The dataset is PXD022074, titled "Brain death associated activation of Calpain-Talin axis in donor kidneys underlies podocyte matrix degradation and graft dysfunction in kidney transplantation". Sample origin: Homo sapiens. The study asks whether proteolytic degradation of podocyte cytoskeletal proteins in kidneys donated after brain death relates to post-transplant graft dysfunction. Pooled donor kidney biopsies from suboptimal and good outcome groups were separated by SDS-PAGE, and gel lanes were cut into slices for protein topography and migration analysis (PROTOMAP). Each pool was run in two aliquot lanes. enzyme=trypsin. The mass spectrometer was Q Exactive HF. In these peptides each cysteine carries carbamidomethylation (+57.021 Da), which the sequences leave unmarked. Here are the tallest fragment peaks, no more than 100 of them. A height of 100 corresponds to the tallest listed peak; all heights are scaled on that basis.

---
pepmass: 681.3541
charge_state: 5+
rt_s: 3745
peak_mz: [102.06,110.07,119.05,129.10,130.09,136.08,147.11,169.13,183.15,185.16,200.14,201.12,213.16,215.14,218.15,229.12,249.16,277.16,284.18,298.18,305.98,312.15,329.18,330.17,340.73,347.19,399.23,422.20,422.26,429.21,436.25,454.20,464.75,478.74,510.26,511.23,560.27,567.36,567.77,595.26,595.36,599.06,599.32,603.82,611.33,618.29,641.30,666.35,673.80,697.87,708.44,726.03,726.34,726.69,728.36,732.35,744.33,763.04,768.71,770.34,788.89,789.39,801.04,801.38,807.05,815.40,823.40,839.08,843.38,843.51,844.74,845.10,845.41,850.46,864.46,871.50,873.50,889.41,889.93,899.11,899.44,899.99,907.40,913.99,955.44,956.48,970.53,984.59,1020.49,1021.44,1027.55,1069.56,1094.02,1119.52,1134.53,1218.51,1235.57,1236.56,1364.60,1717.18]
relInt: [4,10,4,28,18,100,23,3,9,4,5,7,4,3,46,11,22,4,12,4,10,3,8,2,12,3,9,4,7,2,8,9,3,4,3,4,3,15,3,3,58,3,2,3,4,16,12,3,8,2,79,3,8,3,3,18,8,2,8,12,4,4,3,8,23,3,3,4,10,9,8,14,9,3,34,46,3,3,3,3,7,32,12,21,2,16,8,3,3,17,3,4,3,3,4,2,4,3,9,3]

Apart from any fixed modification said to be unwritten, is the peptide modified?
Nope.

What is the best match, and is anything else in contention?
LERPVIYIDQTRENVLVETLNHEMYEAK
Confidence: firm

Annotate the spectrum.
136.08 (imm. Y), 708.44 (b6+), 595.36 (b5+), 871.50 (b7+), 218.15 (y2+), 864.46 (b14++), 129.10 (y1-H2O+), 147.11 (y1+), 807.05 (y20+++), 249.16 (IY-CO internal), 913.99 (b15++), 130.09 (y1-NH3+), 732.35 (y12++), 1021.44 (y8+), 618.29 (y10++), 567.36 (a5+), 770.34 (y6+), 907.40 (y7+), 641.30 (y5+), 229.12 (ID internal), 110.07 (imm. H), 454.20 (y7++), 399.23 (b3+), 843.51 (a7+), 1364.60 (y11+), 970.53 (b16++), 768.71 (y19+++), 673.80 (y11-H2O++), 329.18 (y3-H2O+), 436.25 (b7++), 844.74 (y21+++), 201.12 (y2-NH3+), 899.44 (y22+++ isotope), 200.14 (y2-H2O+), 277.16 (IY internal), 789.39 (y13++ isotope), 1134.53 (y9+), 185.16 (VI-CO internal), 298.18 (b5++), 788.89 (y13++), 1235.57 (y10+), 102.06 (imm. E), 511.23 (y8++), 213.16 (VI internal), 567.77 (y9++), 215.14 (a2+), 510.26 (y4+), 899.11 (y22+++), 726.03 (y18+++), 347.19 (y3+), 984.59 (b8+), 330.17 (y3-NH3+)